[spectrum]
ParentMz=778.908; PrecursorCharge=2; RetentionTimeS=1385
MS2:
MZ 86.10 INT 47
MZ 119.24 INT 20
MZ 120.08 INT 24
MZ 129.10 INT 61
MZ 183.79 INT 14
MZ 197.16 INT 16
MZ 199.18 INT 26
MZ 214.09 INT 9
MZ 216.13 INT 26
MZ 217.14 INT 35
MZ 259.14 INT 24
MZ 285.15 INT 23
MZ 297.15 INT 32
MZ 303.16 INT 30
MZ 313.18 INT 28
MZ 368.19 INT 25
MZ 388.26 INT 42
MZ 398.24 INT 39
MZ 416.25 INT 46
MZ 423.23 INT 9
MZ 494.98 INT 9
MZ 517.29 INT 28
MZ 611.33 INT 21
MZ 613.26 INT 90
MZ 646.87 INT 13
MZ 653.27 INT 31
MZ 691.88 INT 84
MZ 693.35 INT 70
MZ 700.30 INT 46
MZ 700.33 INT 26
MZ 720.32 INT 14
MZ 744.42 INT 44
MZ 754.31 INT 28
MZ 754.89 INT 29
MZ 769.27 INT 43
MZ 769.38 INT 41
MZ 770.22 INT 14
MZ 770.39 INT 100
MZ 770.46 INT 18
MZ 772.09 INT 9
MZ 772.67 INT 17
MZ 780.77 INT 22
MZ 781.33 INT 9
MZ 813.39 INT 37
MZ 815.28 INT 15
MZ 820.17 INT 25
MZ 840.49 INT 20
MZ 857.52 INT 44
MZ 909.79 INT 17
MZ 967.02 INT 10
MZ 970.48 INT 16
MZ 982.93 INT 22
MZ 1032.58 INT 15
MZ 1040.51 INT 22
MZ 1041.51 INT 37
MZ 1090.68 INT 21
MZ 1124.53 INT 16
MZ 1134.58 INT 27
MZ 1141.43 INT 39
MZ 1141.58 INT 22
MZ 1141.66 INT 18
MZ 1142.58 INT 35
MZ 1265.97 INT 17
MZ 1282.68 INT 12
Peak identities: parent-NH3^2+ (770.39), y5 (613.26), y12^2+ (691.88), immonium L/I (86.10), y6 (700.30), b4 (416.25), b8 (857.52), b7 (744.42), b4-H2O (398.24), y7 (813.39), b3 (303.16), b5 (517.29), b11 (1134.58), immonium F (120.08), y2-NH3 (259.14), b3-H2O (285.15), y9 (1040.51), y10 (1141.58), b8-NH3 (840.49), y10-NH3 (1124.53), y3 (423.23)
Sequences that fit: {"SSKITQVISSCFTR": "99%"}
Modified residues: none; Formula: C66H113N19O22S; Matched intensity: 44%; Backbone bonds with an ion: 8 of 13

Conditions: The digesting enzyme was trypsin. These are CID spectra.